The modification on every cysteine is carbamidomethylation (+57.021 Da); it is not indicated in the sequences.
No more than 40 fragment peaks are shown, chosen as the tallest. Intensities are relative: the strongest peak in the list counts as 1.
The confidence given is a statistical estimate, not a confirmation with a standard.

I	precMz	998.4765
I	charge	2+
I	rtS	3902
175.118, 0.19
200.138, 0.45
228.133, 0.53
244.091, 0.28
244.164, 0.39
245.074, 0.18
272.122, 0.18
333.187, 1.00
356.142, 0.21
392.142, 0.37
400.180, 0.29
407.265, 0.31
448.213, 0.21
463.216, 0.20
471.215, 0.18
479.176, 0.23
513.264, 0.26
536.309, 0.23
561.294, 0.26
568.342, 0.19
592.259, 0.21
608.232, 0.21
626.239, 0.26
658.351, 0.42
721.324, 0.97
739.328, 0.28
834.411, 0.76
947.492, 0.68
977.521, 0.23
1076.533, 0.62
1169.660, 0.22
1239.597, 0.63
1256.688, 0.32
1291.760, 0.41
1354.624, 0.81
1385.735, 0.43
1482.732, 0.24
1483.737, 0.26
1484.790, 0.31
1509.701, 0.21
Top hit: NLNEK[Carbamyl]DYELLCLDGTR
How sure: 0.90
PTMs: carbamylation on K5
Elemental formula: C83H134N24O31S
Calculated monoisotopic mass: 1994.9368 Da
Cleavages seen: 12 of 15
Protein: Serotransferrin (TF, P02787)
Residues: 572-587
Organism: Homo sapiens
Order not fixed by the main ion series: N1-L2, N3-E4, G14-T15
Labelled peaks: y(1) at 175.118; a(2) at 200.138; b(2) at 228.133; int. NE at 244.091; y(3) at 333.187; y(4) at 448.213; b(4) at 471.215; y(5) at 561.294; y(6) at 721.324; b(6)-18 at 739.328; y(7) at 834.411; y(8) at 947.492; y(9) at 1076.533; y(10) at 1239.597; y(11) at 1354.624

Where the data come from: Taxon: Homo sapiens. Saliva from people presenting with symptoms suggestive of tuberculosis was profiled by label-free shotgun proteomics to find candidate diagnostic protein biomarkers. Eleven confirmed TB cases were age-matched with eleven patients with other respiratory diseases, and pooled TB and non-TB samples were also run. Sample details: material: saliva. Digestion was done with trypsin. The spectra come from Q Exactive, and fragmentation was by HCD.